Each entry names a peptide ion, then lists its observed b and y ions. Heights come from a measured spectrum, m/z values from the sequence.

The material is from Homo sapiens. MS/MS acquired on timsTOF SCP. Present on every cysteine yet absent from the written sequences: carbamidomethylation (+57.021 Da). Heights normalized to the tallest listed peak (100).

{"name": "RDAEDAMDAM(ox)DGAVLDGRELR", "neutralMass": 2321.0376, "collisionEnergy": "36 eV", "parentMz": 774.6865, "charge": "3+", "mz": [373.201, 543.307, 587.242, 658.279, 767.370, 904.346, 1017.928, 1237.446], "h": [63, 99, 75, 100, 95, 74, 92, 58], "ann": ["y6++", "y10++", "b5", "b6", "y14++", "b8", "b19++", "b11"]}

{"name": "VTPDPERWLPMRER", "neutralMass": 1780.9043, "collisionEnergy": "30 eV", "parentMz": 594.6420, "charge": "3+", "mz": [344.682, 401.224, 572.314, 685.362, 688.356, 742.875, 791.401, 795.400, 801.440, 804.404, 841.925], "h": [39, 41, 54, 100, 23, 43, 51, 31, 38, 38, 36], "ann": ["y5++", "y6++", "y8++", "y10++", "y5", "y11++", "y12++", "b7", "y6", "b13++", "y13++"]}

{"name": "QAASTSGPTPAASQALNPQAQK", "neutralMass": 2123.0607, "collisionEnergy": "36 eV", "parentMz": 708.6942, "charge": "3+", "mz": [271.140, 286.164, 346.208, 459.220, 499.275, 571.320, 603.273, 662.354, 685.363, 798.447, 801.374, 869.484, 969.464, 997.543, 1665.855], "h": [93, 75, 72, 45, 79, 62, 72, 60, 55, 100, 53, 61, 46, 31, 8], "ann": ["b3", "y5++", "y3", "b5", "y9++", "y5", "b7", "y13++", "y6", "y7", "b9", "y8", "b11", "y9", "y17"]}

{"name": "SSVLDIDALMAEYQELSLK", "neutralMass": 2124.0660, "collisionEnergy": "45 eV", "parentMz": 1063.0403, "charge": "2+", "mz": [347.229, 387.224, 589.356, 615.335, 717.414, 801.399, 880.477, 1009.520, 1080.557, 1211.598], "h": [100, 82, 92, 100, 46, 78, 50, 48, 59, 85], "ann": ["y3", "b4", "y5", "b6", "y6", "b8", "y7", "y8", "y9", "y10"]}